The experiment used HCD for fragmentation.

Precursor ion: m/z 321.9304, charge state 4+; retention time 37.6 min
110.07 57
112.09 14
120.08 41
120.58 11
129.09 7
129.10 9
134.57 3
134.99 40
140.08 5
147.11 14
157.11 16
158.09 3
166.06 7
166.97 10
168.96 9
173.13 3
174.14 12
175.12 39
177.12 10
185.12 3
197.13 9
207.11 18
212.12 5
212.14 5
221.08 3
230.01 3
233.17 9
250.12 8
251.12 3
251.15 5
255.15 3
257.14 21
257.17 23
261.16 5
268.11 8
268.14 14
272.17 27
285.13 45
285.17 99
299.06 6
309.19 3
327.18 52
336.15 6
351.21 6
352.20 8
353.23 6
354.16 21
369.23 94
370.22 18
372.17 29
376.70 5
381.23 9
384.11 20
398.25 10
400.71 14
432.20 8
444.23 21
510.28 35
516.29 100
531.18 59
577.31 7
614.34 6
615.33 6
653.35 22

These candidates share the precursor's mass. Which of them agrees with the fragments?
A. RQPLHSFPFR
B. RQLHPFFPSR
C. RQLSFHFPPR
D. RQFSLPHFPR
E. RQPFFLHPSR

C. Ion matches (b and y): 4 for A, 6 for B, 12 for C, 5 for D and 2 for E.

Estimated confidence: secure, 99%
Fragment annotation: 110.07 -> imm(H), 112.09 -> imm(R-NH3), 120.08 -> imm(F), 134.57 -> b2-NH3++, 157.11 -> y1-H2O, 158.09 -> y1-NH3, 175.12 -> y1, 185.12 -> y3++, 255.15 -> y2-NH3, 257.14 -> b6+++, 257.17 -> a2, 268.14 -> b2-NH3, 272.17 -> y2, 285.13 -> int. FH, 285.17 -> b2, 327.18 -> y5++, 351.21 -> y3-H2O, 352.20 -> y3-NH3, 354.16 -> int. SFH-H2O, 369.23 -> y3, 372.17 -> int. SFH, 376.70 -> b6-NH3++, 381.23 -> b3-NH3, 398.25 -> b3, 400.71 -> y6++, 432.20 -> int. FHF, 444.23 -> y7++, 516.29 -> y4, 614.34 -> b5-H2O, 615.33 -> b5-NH3, 653.35 -> y5